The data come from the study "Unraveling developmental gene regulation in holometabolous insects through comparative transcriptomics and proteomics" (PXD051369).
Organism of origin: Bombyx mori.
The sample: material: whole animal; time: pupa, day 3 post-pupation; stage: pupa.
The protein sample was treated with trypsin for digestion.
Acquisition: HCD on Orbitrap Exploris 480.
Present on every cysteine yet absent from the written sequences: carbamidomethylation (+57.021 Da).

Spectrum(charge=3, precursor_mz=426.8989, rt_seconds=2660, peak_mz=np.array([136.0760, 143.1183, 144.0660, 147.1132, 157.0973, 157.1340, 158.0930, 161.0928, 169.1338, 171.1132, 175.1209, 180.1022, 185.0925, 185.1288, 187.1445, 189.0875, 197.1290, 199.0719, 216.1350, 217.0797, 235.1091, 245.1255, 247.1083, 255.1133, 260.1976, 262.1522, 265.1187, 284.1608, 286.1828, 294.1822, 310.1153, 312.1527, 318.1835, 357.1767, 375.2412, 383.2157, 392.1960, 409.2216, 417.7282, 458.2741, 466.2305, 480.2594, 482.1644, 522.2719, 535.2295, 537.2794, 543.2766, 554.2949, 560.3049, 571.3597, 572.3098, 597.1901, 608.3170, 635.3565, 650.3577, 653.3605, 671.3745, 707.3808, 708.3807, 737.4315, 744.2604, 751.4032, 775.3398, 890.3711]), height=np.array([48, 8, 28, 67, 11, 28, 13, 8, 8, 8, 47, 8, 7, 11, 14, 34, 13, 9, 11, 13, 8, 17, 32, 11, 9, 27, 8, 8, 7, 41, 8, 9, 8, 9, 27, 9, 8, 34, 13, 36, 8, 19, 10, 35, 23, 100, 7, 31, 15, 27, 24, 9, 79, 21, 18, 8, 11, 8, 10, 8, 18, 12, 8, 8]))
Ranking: {"SKTPSAVAGAFSR": 0.99}
Modifications: none
Elemental formula: C55H91N17O18
Precursor mass error: +1.6 ppm
Explained intensity: 36%
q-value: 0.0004
What each peak is:
y1-17 158.0930
y1 175.1209
b2 216.1350
y2-17 245.1255
y2 262.1522
int(TPSA) 357.1767
y3-17 392.1960
y3 409.2216
y4 480.2594
y5 537.2794
b6-18 554.2949
b6 572.3098
y6 608.3170
b7-18 653.3605
b7 671.3745
y7 707.3808